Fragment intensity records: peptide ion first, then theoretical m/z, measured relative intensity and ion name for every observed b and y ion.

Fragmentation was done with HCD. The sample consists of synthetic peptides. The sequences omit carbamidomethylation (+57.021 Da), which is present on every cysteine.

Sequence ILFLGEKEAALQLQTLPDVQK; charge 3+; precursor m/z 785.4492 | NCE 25
<pre>
147.113,7 = y1
227.175,40 = b2
275.171,10 = y2
293.663,2 = y5++
374.240,40 = y3
374.244,40 = b3
464.759,6 = y8++
487.328,11 = b4
489.267,3 = y4
501.287,2 = b9++
521.301,9 = y9++
536.805,10 = b10++
585.330,7 = y10++
586.320,100 = y5
593.348,18 = b11++
641.872,3 = y11++
657.377,42 = b12++
673.392,8 = b6
699.404,37 = y6
713.919,17 = b13++
777.948,5 = b14++
800.451,76 = y7
828.472,16 = b15++
928.510,41 = y8
930.529,6 = b8
934.510,14 = y17++
991.052,9 = y18++
991.054,9 = b18++
1001.567,9 = b9
1041.594,34 = y9
1064.586,17 = y19++
1072.604,26 = b10
1169.652,7 = y10
1185.688,24 = b11
1313.746,19 = b12
1426.830,6 = b13
</pre>

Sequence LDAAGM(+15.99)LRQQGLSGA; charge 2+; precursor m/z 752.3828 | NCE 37
<pre>
147.076,19 = y2
229.118,100 = b2
234.108,31 = y3
300.155,55 = b3
347.193,1 = y4
371.193,4 = b4
404.214,1 = y5
422.721,1 = b8++
428.214,3 = b5
532.273,1 = y6
538.779,1 = y10++
550.779,1 = b10++
575.249,3 = b6
579.290,2 = b11++
660.331,1 = y7
816.432,15 = y8
844.435,8 = b8
972.493,4 = b9
1076.552,5 = y10
1100.552,4 = b10
1133.573,10 = y11
1157.573,11 = b11
1204.610,4 = y12
1270.657,3 = b12
1275.647,2 = y13
1390.674,1 = y14
</pre>

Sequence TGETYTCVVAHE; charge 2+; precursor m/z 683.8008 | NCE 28
<pre>
148.060,47 = y1
159.076,47 = b2
285.119,48 = y2
288.119,60 = b3
356.156,34 = y3
389.167,28 = b4
455.225,35 = y4
540.245,14 = y9++
554.293,25 = y5
714.324,37 = y6
815.372,100 = y7
978.435,55 = y8
1079.483,67 = y9
</pre>

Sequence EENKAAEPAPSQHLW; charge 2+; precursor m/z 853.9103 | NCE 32
<pre>
205.097,5 = y1
259.092,11 = b2
318.181,9 = y2
373.135,6 = b3
455.240,28 = y3
501.230,11 = b4
572.267,28 = b5
583.299,5 = y4
643.305,21 = b6
667.846,5 = y12++
670.331,4 = y5
695.323,34 = b13++
724.868,6 = y13++
751.865,20 = b14++
767.383,67 = y6
772.347,32 = b7
838.421,9 = y7
869.400,1 = b8
935.473,100 = y8
940.437,17 = b9
1064.516,14 = y9
1124.522,3 = b11
1135.553,29 = y10
1206.590,32 = y11
1252.580,18 = b12
1334.685,3 = y12
1389.639,3 = b13
</pre>

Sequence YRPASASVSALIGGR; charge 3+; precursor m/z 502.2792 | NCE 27
<pre>
175.119,4 = y1
201.627,2 = y4++
232.140,7 = y2
258.169,8 = y5++
288.150,1 = b5++
289.162,80 = y3
293.687,1 = y6++
320.172,4 = b2
323.669,3 = b6++
337.203,5 = y7++
367.185,13 = b7++
386.737,2 = y8++
402.246,98 = y4
416.719,12 = b8++
417.224,5 = b3
460.235,23 = b9++
488.262,2 = b4
495.754,12 = b10++
515.330,76 = y5
552.296,11 = b11++
575.294,5 = b5
586.367,44 = y6
593.333,1 = y13++
608.838,1 = b12++
646.331,21 = b6
673.399,100 = y7
733.363,46 = b7
772.468,6 = y8
832.431,28 = b8
859.500,3 = y9
919.463,7 = b9
990.500,30 = b10
1103.584,13 = b11
</pre>

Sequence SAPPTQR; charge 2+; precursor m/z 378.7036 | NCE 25
<pre>
159.076,5 = b2
175.119,1 = y1
251.143,3 = y4++
256.129,1 = b3
299.669,100 = y5++
335.188,1 = y6++
404.225,1 = y3
501.278,16 = y4
598.331,18 = y5
</pre>

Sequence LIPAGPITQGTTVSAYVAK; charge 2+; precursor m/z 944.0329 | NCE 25
<pre>
147.113,1 = y1
218.150,1 = y2
227.175,1 = b2
317.218,1 = y3
324.228,1 = b3
395.265,1 = b4
452.287,1 = b5
480.282,1 = y4
638.351,1 = y6
662.424,1 = b7
718.393,2 = y14++
737.419,1 = y7
746.904,3 = y15++
763.471,1 = b8
782.422,1 = y16++
830.949,100 = y17++
838.467,1 = y8
887.491,1 = y18++
891.530,1 = b9
939.515,1 = y9
996.536,2 = y10
1124.595,1 = y11
1225.642,2 = y12
1249.715,1 = b13
1435.779,2 = y14
1492.801,2 = y15
1563.838,1 = y16
1660.891,2 = y17
</pre>

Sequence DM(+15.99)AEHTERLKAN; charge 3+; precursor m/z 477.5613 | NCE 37
<pre>
133.061,100 = y1
263.070,23 = b2
484.767,44 = y8++
549.289,15 = y9++
584.807,24 = y10++
730.421,14 = y6
831.468,37 = y7
</pre>

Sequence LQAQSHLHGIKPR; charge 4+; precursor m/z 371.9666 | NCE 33
<pre>
136.589,1 = y2++
175.119,24 = y1
200.637,3 = y3++
242.150,12 = b2
257.179,2 = y4++
272.172,58 = y2
285.690,19 = y5++
305.831,1 = b8+++
313.187,1 = b3
319.863,11 = y8+++
348.874,9 = y9+++
354.219,72 = y6++
391.560,2 = y10+++
400.267,48 = y3
405.232,1 = b11+++
410.761,27 = y7++
415.239,5 = y11+++
479.291,25 = y8++
486.754,1 = b9++
513.351,18 = y4
522.807,50 = y9++
570.372,100 = y5
586.836,6 = y10++
622.355,6 = y11++
665.337,1 = b6
707.431,60 = y6
820.515,21 = y7
957.574,2 = y8
1044.606,1 = y9
</pre>